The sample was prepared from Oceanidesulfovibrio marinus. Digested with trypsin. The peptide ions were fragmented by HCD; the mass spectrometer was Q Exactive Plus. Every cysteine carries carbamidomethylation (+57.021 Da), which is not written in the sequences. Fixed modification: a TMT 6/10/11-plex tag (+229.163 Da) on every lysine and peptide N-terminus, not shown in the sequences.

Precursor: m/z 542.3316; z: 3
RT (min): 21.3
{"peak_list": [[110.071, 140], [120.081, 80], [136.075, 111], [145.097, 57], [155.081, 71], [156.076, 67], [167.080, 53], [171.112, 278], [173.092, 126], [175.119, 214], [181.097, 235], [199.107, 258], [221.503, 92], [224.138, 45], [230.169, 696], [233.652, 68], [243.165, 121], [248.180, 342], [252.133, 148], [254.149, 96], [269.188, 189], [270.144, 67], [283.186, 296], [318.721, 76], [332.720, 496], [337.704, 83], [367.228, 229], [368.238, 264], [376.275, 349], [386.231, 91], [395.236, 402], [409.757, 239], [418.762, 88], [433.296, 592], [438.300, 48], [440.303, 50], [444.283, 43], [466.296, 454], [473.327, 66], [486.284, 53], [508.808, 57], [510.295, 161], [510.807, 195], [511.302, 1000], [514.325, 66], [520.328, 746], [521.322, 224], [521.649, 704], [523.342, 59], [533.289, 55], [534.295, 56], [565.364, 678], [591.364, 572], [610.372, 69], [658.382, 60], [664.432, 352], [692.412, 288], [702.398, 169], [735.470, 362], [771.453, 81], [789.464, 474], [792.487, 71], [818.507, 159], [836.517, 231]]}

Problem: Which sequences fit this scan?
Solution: HVVVATPTASGK (confidence 99%)

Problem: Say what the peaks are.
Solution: 376.275: y1, 433.296: y2, 520.328: y3, 591.364: y4, 692.412: y5, 789.464: y6, 395.236: y6²⁺, 367.228: b1, 466.296: b2, 233.652: b2²⁺, 565.364: b3, 283.186: b3²⁺, 664.432: b4, 332.720: b4²⁺, 735.470: b5, 368.238: b5²⁺, 836.517: b6, 418.762: b6²⁺, 337.704: y5-H2O²⁺, 771.453: y6-H2O, 386.231: y6-H2O²⁺, 818.507: b6-H2O, 409.757: b6-H2O²⁺, 508.808: b8-H2O²⁺, 438.300: a2, 145.097: int. AT-CO, 155.081: int. AT-H2O, 171.112: int. VA, 173.092: int. AT, 181.097: int. TP-H2O, 199.107: int. TP, 252.133: int. ATP-H2O, 270.144: int. ATP, 110.071: immonium H, 230.169: tag ion

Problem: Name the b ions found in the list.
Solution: b1, b2, b3, b4, b5 and b6.

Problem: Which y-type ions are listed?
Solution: y1, y2, y3, y4, y5 and y6.

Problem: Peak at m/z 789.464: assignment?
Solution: m/z 789.464 represents y6, namely the last 6 residues (PTASGK), charge 1+.